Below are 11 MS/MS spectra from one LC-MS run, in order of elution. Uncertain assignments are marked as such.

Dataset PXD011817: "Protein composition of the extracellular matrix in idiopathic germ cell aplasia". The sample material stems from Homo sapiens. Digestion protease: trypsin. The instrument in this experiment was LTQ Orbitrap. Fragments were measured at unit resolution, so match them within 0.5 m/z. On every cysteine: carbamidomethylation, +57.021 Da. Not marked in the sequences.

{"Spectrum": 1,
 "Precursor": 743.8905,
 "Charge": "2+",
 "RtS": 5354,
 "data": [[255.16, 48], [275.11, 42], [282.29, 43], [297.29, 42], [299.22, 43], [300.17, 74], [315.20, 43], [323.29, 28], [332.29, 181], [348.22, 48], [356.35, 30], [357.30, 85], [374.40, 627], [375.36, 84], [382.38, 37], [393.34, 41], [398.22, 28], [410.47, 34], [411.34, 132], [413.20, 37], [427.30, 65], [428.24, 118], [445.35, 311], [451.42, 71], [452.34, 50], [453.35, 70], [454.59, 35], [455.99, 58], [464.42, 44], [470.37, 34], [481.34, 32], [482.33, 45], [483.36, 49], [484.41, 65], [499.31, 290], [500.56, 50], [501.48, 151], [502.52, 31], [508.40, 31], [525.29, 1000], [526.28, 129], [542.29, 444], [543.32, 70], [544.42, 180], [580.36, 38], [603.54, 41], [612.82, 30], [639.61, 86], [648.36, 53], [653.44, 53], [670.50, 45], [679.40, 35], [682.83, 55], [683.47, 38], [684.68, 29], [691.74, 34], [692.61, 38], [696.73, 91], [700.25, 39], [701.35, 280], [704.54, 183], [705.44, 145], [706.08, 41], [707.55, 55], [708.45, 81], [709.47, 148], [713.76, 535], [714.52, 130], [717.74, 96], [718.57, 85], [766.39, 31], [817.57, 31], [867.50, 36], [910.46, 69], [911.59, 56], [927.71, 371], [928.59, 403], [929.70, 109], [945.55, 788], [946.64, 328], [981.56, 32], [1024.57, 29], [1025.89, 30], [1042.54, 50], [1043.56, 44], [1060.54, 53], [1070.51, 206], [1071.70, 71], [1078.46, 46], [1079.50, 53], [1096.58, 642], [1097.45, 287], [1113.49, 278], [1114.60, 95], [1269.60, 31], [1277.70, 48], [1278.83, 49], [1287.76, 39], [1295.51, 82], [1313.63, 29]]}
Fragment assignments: 374.40 (y(3)+ +KAR) | 603.54 (y(5)+ +ND) | 704.54 (y(6)+ +T) | 817.57 (y(7)+ +L) | 945.55 (y(8)+ +Q) | 1060.54 (y(9)+ +D) | 1287.76 (y(11)+ +QV) | 427.30 (b(3)+ +[Carbamyl]-RQV) | 542.29 (b(4)+ +D) | 670.50 (b(5)+ +Q) | 1113.49 (b(9)+) | 356.35 (y(3)-H2O+) | 357.30 (y(3)-NH3+) | 1042.54 (y(9)-H2O+) | 1269.60 (y(11)-H2O+) | 525.29 (b(4)-NH3+) | 653.44 (b(5)-NH3+) | 766.39 (b(6)-NH3+) | 867.50 (b(7)-NH3+) | 981.56 (b(8)-NH3+) | 1096.58 (b(9)-NH3+) | 1295.51 (b(11)-NH3+) | 300.17 (a(2)+) | 375.36 (y(3)+ iso1) | 526.28 (b(4)-NH3+ iso1) | 543.32 (b(4)+ iso1) | 946.64 (y(8)+ iso1) | 1097.45 (b(9)-NH3+ iso1) | 1114.60 (b(9)+ iso1)
Sequence: [Carbamyl]-RQVDQLTNDKAR (prob. 0.75)

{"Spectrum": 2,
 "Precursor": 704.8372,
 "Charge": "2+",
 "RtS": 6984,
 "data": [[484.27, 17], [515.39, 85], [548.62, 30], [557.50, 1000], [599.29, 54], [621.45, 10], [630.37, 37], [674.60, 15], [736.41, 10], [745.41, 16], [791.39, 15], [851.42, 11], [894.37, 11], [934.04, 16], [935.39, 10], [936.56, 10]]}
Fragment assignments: 515.39 (y(4)+) | 630.37 (y(5)+ +D) | 557.50 (y(9)++)
Sequence: [Carbamyl]-HDPRDDDLNLR (prob. 0.35)

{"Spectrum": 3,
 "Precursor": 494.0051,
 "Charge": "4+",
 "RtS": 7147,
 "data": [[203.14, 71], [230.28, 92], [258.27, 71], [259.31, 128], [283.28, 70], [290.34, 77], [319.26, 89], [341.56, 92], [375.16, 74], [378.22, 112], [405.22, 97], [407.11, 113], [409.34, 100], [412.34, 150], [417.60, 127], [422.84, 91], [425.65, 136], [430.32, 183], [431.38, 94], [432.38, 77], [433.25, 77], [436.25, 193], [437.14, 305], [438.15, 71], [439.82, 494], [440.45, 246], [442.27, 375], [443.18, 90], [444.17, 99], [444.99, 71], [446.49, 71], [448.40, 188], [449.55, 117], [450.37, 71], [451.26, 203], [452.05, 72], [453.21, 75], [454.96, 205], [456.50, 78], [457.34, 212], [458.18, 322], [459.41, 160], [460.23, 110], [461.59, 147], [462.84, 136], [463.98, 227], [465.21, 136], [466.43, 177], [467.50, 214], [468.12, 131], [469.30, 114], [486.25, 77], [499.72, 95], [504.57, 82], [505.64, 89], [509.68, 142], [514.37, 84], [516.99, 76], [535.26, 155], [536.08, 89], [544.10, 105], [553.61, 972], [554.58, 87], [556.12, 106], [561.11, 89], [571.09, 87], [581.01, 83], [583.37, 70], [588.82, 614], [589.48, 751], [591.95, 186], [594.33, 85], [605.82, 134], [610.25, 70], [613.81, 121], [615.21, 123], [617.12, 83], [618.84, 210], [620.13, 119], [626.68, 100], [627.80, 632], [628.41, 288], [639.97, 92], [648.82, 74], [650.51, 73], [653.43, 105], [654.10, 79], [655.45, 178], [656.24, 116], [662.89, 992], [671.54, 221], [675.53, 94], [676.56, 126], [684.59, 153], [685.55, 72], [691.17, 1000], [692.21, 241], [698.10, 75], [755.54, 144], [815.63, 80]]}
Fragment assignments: 319.26 (y(3)+ +SGR) | 691.17 (y(7)+ or b(13)++)
Sequence: QMSGAQIK[Carbamyl]IANPVEGSSGR (prob. 0.40); or [Carbamyl]-QMSGAQIKIANPVEGSSGR (prob. 0.15)
Localization is not certain.

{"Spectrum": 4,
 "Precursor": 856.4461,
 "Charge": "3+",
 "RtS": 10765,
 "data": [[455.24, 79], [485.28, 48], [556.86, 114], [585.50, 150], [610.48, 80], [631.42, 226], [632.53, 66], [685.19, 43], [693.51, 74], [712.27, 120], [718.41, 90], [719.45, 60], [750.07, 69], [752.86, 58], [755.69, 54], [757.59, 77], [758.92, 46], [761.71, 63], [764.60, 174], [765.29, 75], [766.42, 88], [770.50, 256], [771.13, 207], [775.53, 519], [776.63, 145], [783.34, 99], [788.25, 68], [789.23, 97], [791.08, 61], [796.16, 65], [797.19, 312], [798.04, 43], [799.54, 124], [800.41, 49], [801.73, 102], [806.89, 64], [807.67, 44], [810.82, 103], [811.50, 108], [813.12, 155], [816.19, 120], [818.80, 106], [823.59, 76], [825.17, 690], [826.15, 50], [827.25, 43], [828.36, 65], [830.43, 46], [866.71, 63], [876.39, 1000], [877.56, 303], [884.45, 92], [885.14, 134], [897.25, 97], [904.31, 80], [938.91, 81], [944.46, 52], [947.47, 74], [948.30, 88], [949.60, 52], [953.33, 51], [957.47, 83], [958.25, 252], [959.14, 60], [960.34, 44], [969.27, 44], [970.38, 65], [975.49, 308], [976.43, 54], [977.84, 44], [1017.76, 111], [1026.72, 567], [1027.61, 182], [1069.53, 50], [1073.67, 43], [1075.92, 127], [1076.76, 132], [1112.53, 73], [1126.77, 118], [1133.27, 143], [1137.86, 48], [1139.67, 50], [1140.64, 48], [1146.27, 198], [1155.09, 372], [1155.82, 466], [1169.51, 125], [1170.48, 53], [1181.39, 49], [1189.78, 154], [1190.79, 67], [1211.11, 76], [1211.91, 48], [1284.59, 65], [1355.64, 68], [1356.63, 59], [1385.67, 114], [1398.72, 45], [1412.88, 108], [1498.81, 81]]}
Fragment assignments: 631.42 (y(6)+) | 718.41 (y(7)+ +S) | 775.53 (y(8)+ +G) | 876.39 (y(9)+ +T) | 975.49 (y(10)+ +V) | 1112.53 (y(11)+ +H) | 556.86 (y(11)++) | 1169.51 (y(12)+ +G) | 585.50 (y(12)++) | 1284.59 (y(13)+ +D) | 1385.67 (y(14)+ +T) | 693.51 (y(14)++) | 1498.81 (y(15)+ +I) | 750.07 (y(15)++) | 799.54 (y(16)++ +V) | 884.45 (y(18)++ +AV) | 958.25 (y(19)++ +F) | 1026.72 (y(20)++ +H) | 1075.92 (y(21)++ +V) | 1126.77 (y(22)++ +T) | 970.38 (b(9)+) | 1069.53 (b(10)+ +V) | 1398.72 (b(13)+ +ITD) | 797.19 (b(15)++ +GH) | 897.25 (b(17)++ +VT) | 1211.11 (b(24)++) | 957.47 (y(10)-H2O+) | 783.34 (b(7)-NH3+) | 770.50 (y(23)+++ or b(23)+++) | 1017.76 (b(20)++ or y(20)-H2O++) | 632.53 (y(6)+ iso1) | 776.63 (y(8)+ iso1) | 877.56 (y(9)+ iso1) | 976.43 (y(10)+ iso1) | 1170.48 (y(12)+ iso1)
Sequence: SK[Carbamyl]GTVHFAVVITDGHVTGSPCGGIK (prob. 0.70); or [Carbamyl]-SKGTVHFAVVITDGHVTGSPCGGIK (prob. 0.20)
Localization is not certain.

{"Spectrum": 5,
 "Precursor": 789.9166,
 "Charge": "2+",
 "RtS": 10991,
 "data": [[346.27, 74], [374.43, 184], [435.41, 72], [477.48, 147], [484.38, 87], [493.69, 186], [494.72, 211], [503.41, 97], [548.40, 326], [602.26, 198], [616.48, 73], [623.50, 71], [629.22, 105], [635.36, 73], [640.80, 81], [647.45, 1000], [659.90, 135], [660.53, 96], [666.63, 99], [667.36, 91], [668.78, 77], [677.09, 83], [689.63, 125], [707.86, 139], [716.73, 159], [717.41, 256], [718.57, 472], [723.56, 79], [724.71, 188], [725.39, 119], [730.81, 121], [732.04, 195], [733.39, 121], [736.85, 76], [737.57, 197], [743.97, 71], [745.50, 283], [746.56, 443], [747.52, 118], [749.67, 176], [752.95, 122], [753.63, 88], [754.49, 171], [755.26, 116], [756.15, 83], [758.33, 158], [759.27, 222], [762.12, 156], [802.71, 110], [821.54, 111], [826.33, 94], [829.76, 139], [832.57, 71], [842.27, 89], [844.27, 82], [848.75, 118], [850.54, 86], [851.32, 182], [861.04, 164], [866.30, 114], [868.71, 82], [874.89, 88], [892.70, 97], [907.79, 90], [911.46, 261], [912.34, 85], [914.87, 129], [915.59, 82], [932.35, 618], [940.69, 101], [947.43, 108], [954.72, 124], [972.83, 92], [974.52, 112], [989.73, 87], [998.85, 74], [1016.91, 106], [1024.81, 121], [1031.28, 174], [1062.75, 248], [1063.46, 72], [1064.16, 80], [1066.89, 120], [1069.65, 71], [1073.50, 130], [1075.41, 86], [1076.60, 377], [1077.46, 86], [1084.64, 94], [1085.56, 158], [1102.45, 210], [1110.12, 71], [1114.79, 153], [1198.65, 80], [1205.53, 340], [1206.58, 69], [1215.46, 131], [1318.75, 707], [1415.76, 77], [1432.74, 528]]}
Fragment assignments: 503.41 (y(4)+) | 932.35 (y(8)+) | 1102.45 (y(10)+ +AV) | 1215.46 (y(11)+ +L) | 477.48 (b(4)+) | 548.40 (b(5)+ +A) | 647.45 (b(6)+ +V) | 718.57 (b(7)+ +A) | 832.57 (b(8)+ +N) | 947.43 (b(9)+ +D) | 1076.60 (b(10)+ +E) | 1205.53 (b(11)+ +E) | 1318.75 (b(12)+ +L) | 1432.74 (b(13)+ +N) | 1198.65 (y(11)-NH3+) | 346.27 (b(3)-H2O+) | 1415.76 (b(13)-NH3+) | 1077.46 (b(10)+ iso1) | 1206.58 (b(11)+ iso1)
Sequence: HILLAVANDEELNQ (prob. 0.99)
Calculated monoisotopic mass: 1577.8049 Da

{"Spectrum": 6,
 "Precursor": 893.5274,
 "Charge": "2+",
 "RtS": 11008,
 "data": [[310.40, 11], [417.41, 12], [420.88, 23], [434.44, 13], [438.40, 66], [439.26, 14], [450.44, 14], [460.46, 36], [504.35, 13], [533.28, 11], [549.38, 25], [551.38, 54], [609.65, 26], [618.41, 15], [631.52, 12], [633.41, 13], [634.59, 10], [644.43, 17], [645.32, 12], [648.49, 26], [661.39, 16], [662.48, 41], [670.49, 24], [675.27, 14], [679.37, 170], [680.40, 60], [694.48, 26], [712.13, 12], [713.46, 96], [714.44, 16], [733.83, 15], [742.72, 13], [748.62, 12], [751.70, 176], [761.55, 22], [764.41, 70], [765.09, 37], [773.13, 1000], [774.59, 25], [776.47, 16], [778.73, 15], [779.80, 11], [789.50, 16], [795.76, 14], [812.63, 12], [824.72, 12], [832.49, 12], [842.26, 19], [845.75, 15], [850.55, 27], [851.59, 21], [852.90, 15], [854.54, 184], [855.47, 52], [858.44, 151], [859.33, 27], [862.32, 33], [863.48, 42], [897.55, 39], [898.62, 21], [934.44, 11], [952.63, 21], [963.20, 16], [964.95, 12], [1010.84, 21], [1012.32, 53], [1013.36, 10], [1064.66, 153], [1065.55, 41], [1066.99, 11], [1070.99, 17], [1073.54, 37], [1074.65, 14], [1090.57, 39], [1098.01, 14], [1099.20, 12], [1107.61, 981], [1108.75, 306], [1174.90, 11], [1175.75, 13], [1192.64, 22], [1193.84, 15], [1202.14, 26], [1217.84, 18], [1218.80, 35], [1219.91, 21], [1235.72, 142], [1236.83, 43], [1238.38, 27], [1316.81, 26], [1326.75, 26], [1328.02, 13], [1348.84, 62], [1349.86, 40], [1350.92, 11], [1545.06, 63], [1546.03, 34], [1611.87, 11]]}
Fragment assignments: 460.46 (y(4)+) | 713.46 (y(7)+ +PGV) | 897.55 (y(9)+ +PS) | 1107.61 (y(11)+ +PL) | 1235.72 (y(12)+ +Q) | 1348.84 (y(13)+ +L) | 1545.06 (y(15)+ +PV) | 773.13 (y(15)++) | 438.40 (b(4)+) | 551.38 (b(5)+ +L) | 679.37 (b(6)+ +Q) | 1073.54 (b(10)+) | 1326.75 (b(13)+ +PGV) | 1090.57 (y(11)-NH3+) | 1218.80 (y(12)-NH3+) | 662.48 (b(6)-NH3+) | 439.26 (b(4)+ iso1) | 680.40 (b(6)+ iso1) | 714.44 (y(7)+ iso1) | 898.62 (y(9)+ iso1) | 1074.65 (b(10)+ iso1) | 1108.75 (y(11)+ iso1) | 1219.91 (y(12)-NH3+ iso1) | 1236.83 (y(12)+ iso1) | 1349.86 (y(13)+ iso1) | 1546.03 (y(15)+ iso1)
Sequence: LQPVLQPLPSPGVGGK[Carbamyl]R (prob. 0.70)

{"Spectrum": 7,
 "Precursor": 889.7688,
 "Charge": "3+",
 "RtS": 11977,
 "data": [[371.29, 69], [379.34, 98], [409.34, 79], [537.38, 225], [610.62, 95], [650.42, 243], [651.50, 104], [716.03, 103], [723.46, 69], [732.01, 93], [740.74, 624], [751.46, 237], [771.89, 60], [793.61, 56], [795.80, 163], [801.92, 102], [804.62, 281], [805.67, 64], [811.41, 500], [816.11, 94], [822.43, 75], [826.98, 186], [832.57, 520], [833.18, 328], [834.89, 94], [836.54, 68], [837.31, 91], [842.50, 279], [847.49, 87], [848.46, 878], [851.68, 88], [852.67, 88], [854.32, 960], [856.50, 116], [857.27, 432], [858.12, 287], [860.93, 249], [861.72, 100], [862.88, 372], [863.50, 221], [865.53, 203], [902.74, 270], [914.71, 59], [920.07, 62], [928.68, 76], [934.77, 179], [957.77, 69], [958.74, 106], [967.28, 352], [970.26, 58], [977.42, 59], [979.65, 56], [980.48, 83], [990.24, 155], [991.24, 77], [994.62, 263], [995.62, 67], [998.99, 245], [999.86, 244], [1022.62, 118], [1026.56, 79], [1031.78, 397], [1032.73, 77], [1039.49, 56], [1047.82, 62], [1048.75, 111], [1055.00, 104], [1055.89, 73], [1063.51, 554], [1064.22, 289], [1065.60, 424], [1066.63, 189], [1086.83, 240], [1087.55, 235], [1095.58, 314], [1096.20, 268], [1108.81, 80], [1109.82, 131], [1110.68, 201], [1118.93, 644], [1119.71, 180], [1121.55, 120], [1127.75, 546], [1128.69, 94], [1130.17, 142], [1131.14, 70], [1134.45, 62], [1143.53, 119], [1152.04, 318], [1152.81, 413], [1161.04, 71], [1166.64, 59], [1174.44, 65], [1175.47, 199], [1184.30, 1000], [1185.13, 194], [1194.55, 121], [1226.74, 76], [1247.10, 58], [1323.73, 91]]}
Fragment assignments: 409.34 (y(3)+ +SFR) | 537.38 (y(4)+ +Q) | 650.42 (y(5)+ +L) | 751.46 (y(6)+ +T) | 865.53 (y(7)+ +N) | 994.62 (y(8)+ +E) | 1065.60 (y(9)+ +A) | 1194.55 (y(10)+ +E) | 1323.73 (y(11)+ +E) | 740.74 (y(12)++ +R) | 804.62 (y(13)++ +Q) | 860.93 (y(14)++ +L) | 934.77 (y(15)++ +M[Oxidation]) | 998.99 (y(16)++ +E) | 1063.51 (y(17)++ +E) | 1127.75 (y(18)++ +Q) | 1184.30 (y(19)++ +L) | 832.57 (y(20)+++ +K) | 801.92 (b(12)++) | 837.31 (b(13)++ +A) | 1130.17 (b(18)++) | 1247.10 (b(20)++ +SF) | 847.49 (y(7)-H2O+) | 977.42 (y(8)-NH3+) | 651.50 (y(5)+ iso1) | 995.62 (y(8)+ iso1) | 1066.63 (y(9)+ iso1)
Sequence: [Carbamyl]-EKLQEEM[Oxidation]LQREEAENTLQSFR (prob. 0.55); or EK[Carbamyl]LQEEM[Oxidation]LQREEAENTLQSFR (prob. 0.25)
Localization is not certain.

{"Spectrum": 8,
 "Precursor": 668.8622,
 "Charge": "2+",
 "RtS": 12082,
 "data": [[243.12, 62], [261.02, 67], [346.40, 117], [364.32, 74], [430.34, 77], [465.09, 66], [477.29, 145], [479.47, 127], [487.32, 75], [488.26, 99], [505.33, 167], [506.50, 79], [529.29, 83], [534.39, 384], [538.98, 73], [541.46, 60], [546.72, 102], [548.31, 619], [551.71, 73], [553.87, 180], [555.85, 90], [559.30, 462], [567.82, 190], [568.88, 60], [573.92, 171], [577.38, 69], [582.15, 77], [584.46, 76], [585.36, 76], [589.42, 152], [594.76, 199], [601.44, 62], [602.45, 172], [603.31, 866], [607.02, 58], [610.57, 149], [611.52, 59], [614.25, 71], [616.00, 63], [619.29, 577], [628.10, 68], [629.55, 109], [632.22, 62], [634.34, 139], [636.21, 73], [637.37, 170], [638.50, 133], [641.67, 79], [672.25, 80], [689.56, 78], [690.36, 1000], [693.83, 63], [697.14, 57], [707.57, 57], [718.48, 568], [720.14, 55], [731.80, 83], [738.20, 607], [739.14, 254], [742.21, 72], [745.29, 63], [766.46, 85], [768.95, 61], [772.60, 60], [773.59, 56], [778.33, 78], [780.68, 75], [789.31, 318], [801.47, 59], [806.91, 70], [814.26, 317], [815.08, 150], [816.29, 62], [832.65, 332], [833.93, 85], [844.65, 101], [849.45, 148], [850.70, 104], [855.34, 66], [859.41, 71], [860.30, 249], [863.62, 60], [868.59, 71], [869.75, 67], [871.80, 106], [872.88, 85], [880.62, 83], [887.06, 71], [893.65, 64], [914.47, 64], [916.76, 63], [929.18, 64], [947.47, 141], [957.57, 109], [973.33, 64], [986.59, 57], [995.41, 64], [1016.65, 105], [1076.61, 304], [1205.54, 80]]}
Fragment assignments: 505.33 (y(4)+) | 619.29 (y(5)+ +N) | 690.36 (y(6)+ +A) | 789.31 (y(7)+ +V) | 860.30 (y(8)+ +A) | 364.32 (b(3)+ +HIL) | 477.29 (b(4)+ +L) | 548.31 (b(5)+ +A) | 718.48 (b(7)+ +VA) | 832.65 (b(8)+ +N) | 947.47 (b(9)+ +D) | 1076.61 (b(10)+ +E) | 1205.54 (b(11)+ +E) | 603.31 (b(11)++) | 243.12 (y(2)-H2O+) | 487.32 (y(4)-H2O+) | 672.25 (y(6)-H2O+) | 346.40 (b(3)-H2O+) | 629.55 (b(6)-H2O+)
Sequence: HILLAVANDEEL (prob. 0.99)
Calculated monoisotopic mass: 1335.7034 Da

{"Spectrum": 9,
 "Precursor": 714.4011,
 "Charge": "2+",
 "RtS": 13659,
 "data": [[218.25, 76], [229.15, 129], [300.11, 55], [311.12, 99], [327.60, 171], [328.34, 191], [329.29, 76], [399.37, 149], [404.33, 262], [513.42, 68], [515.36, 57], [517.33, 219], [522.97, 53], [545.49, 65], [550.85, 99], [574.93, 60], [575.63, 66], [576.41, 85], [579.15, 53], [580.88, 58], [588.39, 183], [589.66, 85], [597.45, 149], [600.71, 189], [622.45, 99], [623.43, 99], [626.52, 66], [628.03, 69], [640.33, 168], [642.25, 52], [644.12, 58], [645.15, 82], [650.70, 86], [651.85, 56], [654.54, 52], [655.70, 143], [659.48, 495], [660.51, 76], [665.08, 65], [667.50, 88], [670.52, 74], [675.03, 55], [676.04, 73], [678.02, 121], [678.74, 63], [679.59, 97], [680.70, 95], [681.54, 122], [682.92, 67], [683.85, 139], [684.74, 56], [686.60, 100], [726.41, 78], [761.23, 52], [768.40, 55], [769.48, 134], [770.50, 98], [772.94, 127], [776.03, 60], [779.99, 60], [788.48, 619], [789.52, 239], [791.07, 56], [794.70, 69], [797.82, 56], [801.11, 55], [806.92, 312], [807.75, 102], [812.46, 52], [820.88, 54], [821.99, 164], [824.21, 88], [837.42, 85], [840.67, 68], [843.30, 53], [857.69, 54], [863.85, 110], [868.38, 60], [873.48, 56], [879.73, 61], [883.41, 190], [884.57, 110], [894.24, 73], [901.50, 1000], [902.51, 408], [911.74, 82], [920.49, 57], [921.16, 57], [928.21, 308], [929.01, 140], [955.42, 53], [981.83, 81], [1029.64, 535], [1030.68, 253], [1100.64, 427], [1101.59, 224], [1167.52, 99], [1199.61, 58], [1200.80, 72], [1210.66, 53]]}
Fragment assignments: 218.25 (y(2)+ +AK) | 404.33 (y(4)+ +GE) | 517.33 (y(5)+ +L) | 588.39 (y(6)+ +A) | 659.48 (y(7)+ +A) | 788.48 (y(8)+ +E) | 901.50 (y(9)+ +L) | 1029.64 (y(10)+ +K) | 515.36 (y(10)++) | 1100.64 (y(11)+ +A) | 550.85 (y(11)++) | 1199.61 (y(12)+ +V) | 600.71 (y(12)++) | 229.15 (b(2)+ +[Carbamyl]-GQ) | 328.34 (b(3)+ +V) | 399.37 (b(4)+ +A) | 640.33 (b(6)+ +KL) | 769.48 (b(7)+ +E) | 840.67 (b(8)+ +A) | 911.74 (b(9)+ +A) | 1210.66 (b(12)+ +LGE) | 311.12 (b(3)-NH3+) | 622.45 (b(6)-H2O+) | 623.43 (b(6)-NH3+) | 300.11 (a(3)+) | 660.51 (y(7)+ iso1) | 789.52 (y(8)+ iso1) | 902.51 (y(9)+ iso1) | 1030.68 (y(10)+ iso1) | 1101.59 (y(11)+ iso1)
Sequence: [Carbamyl]-GQVAKLEAALGEAK (prob. 0.80)

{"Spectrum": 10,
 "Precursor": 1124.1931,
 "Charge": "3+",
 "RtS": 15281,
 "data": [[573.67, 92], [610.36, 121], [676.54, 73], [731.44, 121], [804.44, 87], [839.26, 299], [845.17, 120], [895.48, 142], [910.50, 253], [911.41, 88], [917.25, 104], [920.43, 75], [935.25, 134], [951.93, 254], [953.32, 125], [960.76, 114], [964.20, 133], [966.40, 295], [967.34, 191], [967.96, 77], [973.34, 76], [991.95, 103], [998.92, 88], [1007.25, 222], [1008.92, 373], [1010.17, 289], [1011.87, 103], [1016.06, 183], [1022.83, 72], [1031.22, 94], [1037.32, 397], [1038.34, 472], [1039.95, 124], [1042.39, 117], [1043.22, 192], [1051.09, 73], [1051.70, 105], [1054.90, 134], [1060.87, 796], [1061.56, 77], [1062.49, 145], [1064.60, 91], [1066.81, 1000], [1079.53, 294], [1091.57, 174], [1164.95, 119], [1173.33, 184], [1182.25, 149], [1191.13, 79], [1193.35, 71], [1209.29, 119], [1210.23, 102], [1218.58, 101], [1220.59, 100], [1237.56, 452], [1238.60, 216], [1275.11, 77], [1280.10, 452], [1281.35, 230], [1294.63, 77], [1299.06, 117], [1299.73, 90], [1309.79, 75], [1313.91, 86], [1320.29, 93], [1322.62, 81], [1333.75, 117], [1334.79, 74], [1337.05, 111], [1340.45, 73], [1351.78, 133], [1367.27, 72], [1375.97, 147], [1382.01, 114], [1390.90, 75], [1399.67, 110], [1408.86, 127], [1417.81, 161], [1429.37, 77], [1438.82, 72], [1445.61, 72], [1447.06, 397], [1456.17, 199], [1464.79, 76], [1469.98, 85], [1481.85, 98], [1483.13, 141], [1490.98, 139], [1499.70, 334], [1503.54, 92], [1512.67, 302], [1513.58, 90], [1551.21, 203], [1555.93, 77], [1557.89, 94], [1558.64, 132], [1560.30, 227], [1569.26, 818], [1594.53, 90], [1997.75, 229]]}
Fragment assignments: 731.44 (y(7)+) | 1079.53 (y(11)+) | 1237.56 (y(13)+ +GT) | 1294.63 (y(14)+ +G) | 1351.78 (y(15)+ +G) | 676.54 (y(15)++) | 1464.79 (y(16)+ +L) | 845.17 (y(18)++ +HS) | 951.93 (y(20)++ +LT) | 1016.06 (y(21)++ +Q) | 1182.25 (y(24)++ +QGF) | 1499.70 (y(29)++) | 1193.35 (b(10)+) | 1340.45 (b(11)+ +F) | 910.50 (b(15)++) | 1218.58 (b(23)++) | 1399.67 (b(27)++) | 1512.67 (b(29)++ +LL) | 1569.26 (b(30)++ +I) | 1061.56 (y(11)-H2O+) | 1062.49 (y(11)-NH3+) | 1220.59 (y(13)-NH3+) | 1333.75 (y(15)-H2O+) | 1309.79 (y(26)-H2O++) | 1367.27 (y(27)-H2O++) | 1560.30 (b(30)-H2O++) | 895.48 (y(19)++ or b(7)+) | 1447.06 (b(28)-H2O++ or y(28)-H2O++) | 1456.17 (b(28)++ or y(28)++) | 1334.79 (y(15)-H2O+ iso1)
Sequence: [Carbamyl]-EAESCDCLQGFQLTHSLGGGTGSGM[Oxidation]GTLLISK (prob. 0.45); or [Carbamyl]-EAESCDCLQGFQLTHSLGGGTGSGM[Oxidation]GTLLLSK (prob. 0.10)
These differ only by I and L, which have the same mass.

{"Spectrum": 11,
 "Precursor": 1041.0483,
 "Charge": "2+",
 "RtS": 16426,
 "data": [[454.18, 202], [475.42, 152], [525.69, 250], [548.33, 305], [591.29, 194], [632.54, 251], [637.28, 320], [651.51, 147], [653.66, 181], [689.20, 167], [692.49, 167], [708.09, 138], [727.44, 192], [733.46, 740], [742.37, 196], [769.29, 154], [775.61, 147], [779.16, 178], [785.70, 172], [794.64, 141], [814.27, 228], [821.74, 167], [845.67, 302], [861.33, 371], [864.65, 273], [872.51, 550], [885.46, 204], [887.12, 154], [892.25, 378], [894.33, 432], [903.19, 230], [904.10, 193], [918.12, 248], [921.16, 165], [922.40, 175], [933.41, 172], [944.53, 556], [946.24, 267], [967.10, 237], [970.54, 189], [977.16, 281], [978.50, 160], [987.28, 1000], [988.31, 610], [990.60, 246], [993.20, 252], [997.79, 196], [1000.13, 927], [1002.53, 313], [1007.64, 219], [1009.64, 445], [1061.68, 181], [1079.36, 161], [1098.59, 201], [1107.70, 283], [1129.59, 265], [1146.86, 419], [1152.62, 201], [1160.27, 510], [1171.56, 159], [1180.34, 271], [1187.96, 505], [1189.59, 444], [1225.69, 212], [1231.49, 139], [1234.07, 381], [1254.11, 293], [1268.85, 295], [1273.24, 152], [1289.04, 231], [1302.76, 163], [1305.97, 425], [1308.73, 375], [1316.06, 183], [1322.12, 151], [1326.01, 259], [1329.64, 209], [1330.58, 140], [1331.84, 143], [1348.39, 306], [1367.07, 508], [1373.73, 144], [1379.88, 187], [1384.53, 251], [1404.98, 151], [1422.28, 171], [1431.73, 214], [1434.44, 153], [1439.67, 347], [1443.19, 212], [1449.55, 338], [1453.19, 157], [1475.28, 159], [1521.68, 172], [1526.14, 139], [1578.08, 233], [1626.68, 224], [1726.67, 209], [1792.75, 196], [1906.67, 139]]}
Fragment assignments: 733.46 (y(6)+) | 1061.68 (y(10)+) | 1189.59 (y(11)+ +Q) | 1302.76 (y(12)+ +I) | 1373.73 (y(13)+ +A) | 637.28 (b(5)+) | 708.09 (b(6)+ +A) | 779.16 (b(7)+ +A) | 892.25 (b(8)+ +I) | 1348.39 (b(13)+) | 1449.55 (b(14)+ +T) | 1792.75 (b(17)+ +ETL) | 1906.67 (b(18)+ +N) | 885.46 (y(8)-H2O+) | 1171.56 (y(11)-H2O+) | 1431.73 (b(14)-H2O+)
Sequence: [Carbamyl]-FSM[Oxidation]LVAAIQSAGLTETLNR (prob. 0.90)
Calculated monoisotopic mass: 2080.0623 Da